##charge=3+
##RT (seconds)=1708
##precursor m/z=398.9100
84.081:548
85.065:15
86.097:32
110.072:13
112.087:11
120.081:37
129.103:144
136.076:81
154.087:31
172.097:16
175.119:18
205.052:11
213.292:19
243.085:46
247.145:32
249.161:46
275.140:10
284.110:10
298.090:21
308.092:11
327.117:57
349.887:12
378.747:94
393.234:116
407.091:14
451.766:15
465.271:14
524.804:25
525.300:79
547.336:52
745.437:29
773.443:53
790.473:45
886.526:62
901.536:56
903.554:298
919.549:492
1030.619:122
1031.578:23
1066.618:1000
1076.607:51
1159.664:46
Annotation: y4 at 547.34 | y6 +SR at 790.47 | y7 +L at 903.55 | y8 +Y at 1066.62 | b6 at 745.44 | y6-NH3 at 773.44 | y7-NH3 at 886.53 | y8-H2O++ at 524.80 | y8-NH3++ at 525.30 | b2-NH3 at 275.14 | p-NH3+++ at 393.23 | K-NH3 immonium at 84.08 | L/I immonium at 86.10 | R-NH3 immonium at 112.09 | F immonium at 120.08 | Y immonium at 136.08
Best candidate: KYLSRPKRF
P(correct): 0.99
Error: +4.1 ppm
Matched intensity: 63%
Cleavages seen: 5 of 8
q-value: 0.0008
Species: Homo sapiens
Precursor neutral mass: 1193.708 Da

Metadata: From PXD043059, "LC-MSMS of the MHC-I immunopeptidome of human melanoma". Species of origin: Homo sapiens. Sample conditions: extract: MHC class I immunoprecipitated peptides. These peptides were analyzed without prior protease digestion. Mass spectrometer: orbitrap.